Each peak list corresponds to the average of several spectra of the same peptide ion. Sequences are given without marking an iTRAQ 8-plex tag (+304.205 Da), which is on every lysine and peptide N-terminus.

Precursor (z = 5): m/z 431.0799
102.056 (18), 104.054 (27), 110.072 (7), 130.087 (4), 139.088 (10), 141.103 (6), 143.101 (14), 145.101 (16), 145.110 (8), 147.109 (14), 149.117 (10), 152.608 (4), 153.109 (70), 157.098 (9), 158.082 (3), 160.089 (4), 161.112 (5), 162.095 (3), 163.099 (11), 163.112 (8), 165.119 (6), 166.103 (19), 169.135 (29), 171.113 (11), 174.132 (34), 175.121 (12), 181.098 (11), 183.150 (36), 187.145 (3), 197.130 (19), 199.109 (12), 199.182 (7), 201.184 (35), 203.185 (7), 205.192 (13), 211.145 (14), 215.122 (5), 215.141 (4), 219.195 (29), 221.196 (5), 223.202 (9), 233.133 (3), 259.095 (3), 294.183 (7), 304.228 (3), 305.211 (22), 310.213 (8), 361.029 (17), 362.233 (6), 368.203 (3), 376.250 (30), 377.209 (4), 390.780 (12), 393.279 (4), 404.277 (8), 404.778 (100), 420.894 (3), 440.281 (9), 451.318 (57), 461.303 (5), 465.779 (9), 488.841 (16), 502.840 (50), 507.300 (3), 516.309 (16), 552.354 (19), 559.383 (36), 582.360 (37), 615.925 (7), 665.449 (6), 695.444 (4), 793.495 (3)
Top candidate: AKPVLLEPIMK 99%
PTMs: only the fixed ones; Molecular formula: C79[13C]21H175N22[15N]3O23S; Calculated monoisotopic mass: 2150.3629 Da; Explained intensity: 37%; Cleavages seen: 8 of 10; Species: Escherichia coli
Interpreted peaks: y1 (451.318); y2 (582.360); y3 (695.444); b1 (376.250); b2++ (404.778); b4++ (502.840); b5++ (559.383); b6++ (615.925); internal PVL (310.213); imm(E) (102.056); imm(M) (104.054); whole tag (305.211)

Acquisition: Origin (species): Escherichia coli. Ions fragmented via HCD.